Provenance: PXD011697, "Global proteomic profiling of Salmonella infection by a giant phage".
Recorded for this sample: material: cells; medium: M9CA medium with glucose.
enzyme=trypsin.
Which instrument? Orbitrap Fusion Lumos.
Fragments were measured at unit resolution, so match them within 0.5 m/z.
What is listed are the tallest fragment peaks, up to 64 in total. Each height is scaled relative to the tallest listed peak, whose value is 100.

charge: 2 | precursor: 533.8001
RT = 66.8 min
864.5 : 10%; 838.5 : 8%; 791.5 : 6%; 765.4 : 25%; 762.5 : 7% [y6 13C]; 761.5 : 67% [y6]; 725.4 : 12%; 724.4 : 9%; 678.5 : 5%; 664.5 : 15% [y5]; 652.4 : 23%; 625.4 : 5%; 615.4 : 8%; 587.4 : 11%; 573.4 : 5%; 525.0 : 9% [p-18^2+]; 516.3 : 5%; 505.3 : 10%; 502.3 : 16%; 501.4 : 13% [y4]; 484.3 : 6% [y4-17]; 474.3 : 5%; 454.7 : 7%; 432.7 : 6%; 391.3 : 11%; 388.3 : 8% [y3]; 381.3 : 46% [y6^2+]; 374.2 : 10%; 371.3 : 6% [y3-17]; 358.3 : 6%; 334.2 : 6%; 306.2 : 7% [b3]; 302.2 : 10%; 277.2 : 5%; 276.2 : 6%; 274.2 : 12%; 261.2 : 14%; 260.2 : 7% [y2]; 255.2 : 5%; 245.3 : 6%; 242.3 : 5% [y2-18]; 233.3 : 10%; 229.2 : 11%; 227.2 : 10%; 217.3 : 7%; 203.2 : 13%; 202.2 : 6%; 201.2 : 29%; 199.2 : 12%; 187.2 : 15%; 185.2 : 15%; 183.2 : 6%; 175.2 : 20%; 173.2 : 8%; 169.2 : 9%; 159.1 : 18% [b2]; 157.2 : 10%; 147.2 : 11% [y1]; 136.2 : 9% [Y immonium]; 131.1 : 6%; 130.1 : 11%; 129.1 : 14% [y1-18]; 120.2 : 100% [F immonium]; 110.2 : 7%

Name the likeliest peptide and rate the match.
TGFPYLQLK
Confidence: 0.99
Other candidates: none found